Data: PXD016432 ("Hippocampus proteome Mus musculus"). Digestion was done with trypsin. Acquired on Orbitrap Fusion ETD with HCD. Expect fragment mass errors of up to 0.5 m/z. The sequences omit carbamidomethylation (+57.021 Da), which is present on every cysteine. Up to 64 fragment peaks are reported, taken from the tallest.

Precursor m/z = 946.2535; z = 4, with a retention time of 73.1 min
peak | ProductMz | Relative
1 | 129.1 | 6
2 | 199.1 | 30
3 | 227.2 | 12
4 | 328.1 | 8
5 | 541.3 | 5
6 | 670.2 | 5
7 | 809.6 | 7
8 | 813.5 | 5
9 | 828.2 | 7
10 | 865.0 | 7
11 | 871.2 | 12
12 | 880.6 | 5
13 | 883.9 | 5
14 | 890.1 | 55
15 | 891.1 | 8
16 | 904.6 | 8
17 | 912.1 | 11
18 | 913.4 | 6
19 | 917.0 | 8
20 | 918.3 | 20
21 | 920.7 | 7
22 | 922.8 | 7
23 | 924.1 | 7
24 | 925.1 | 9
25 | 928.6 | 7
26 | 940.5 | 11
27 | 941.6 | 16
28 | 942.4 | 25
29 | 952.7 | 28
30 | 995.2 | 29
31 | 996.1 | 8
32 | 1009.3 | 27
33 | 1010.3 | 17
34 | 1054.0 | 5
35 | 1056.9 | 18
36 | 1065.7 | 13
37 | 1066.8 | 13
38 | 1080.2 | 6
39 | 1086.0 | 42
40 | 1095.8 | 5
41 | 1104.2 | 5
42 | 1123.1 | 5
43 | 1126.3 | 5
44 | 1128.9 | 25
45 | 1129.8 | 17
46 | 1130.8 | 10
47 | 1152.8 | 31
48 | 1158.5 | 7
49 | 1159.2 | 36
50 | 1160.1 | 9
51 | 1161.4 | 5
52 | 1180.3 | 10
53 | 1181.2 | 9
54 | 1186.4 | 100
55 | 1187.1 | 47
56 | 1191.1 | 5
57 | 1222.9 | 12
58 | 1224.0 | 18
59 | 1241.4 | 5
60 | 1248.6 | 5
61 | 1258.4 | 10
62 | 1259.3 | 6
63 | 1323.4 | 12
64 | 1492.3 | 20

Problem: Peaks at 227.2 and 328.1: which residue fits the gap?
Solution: Observed 100.9, residue mass 101.0, matched to threonine (T).

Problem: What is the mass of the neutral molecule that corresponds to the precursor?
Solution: Using (m/z − 1.00728) × 4, the mass is 3780.985 Da.

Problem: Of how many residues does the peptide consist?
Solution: It has 33 residues.

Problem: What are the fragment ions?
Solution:
mz,ion
199.1,a_2
227.2,b_2
328.1,b_3
670.2,b_13^2
871.2,y_14^2
880.6,b_9-NH3
925.1,y_23^3
940.5,b_18^2
952.7,y_15^2
995.2,y_25^3
1009.3,y_16^2
1086.0,y_28^3
1128.9,y_29^3
1158.5,y_19^2
1186.4,y_31^3
1222.9,y_20^2
1224.0,y_32^3
1258.4,y_21^2

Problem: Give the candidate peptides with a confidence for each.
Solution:
1. IITAESGKPLKEAQGEILYSALFLEWFSEEARR (confidence 0.99)

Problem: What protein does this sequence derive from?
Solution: Succinate-semialdehyde dehydrogenase, mitochondrial (Aldh5a1, Q8BWF0), residues 129 to 161.